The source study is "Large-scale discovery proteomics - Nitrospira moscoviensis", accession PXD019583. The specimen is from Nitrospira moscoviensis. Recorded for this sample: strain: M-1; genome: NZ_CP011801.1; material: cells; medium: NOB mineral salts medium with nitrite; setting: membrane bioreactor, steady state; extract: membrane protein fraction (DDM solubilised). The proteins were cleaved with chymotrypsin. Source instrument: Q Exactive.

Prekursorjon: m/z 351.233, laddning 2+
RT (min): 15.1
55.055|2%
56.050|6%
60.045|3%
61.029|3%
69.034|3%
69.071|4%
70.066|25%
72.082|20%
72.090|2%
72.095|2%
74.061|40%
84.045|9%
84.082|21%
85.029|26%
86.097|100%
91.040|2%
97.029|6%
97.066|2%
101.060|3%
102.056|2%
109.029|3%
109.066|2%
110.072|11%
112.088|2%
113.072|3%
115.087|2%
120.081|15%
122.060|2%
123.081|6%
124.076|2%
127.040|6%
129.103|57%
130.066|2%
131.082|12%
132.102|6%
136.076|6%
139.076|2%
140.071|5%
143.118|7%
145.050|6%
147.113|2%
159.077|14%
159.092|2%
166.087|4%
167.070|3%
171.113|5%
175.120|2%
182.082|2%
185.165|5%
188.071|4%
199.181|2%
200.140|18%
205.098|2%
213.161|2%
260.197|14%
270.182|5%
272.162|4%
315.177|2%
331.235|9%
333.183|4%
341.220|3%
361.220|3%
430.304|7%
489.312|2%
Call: TGLVAKL 0.95
PTMs: none | Cleavages seen: 5 of 6 | Order not shown by the fragments: T1-G2
Peak assignments:
* 86.097 = imm. L/I
* 74.061 = a1
* 84.082 = imm. K-NH3
* 72.082 = imm. V
* 200.140 = int(AK)
* 159.077 = b2
* 260.197 = y2
* 131.082 = a2
* 331.235 = y3
* 143.118 = int(GL-CO)
* 430.304 = y4
* 132.102 = y1
* 270.182 = int(GLV)
* 171.113 = int(GL)
* 185.165 = int(LV-CO)
* 272.162 = b3
* 341.220 = int(GLVA)
* 213.161 = int(LV)